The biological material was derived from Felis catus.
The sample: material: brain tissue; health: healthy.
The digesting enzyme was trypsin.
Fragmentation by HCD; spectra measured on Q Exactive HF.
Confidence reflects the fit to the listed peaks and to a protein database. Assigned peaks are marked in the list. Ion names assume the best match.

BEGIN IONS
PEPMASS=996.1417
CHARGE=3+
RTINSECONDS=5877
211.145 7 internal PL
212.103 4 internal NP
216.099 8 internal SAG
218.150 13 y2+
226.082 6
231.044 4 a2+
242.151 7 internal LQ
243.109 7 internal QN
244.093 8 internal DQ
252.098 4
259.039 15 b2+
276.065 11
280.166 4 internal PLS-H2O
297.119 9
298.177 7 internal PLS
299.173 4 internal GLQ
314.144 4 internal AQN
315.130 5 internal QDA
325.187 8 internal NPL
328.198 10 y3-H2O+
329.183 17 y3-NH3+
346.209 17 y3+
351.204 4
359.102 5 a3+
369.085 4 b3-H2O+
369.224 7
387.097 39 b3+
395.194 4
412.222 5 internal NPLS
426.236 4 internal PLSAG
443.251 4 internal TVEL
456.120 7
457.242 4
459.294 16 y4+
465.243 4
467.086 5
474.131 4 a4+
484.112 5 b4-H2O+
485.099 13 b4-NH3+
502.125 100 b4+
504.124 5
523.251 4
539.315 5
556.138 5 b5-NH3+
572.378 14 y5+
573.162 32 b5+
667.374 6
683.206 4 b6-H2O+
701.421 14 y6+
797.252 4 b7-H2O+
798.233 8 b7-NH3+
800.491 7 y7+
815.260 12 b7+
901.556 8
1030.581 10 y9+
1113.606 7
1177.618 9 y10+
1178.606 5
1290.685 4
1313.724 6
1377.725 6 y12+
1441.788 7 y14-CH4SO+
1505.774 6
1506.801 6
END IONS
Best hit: C[Pyro-carbamidomethyl]DQDAQNPLSAGLQGASLM[Oxidation]ETVELLQAK
Certainty: likely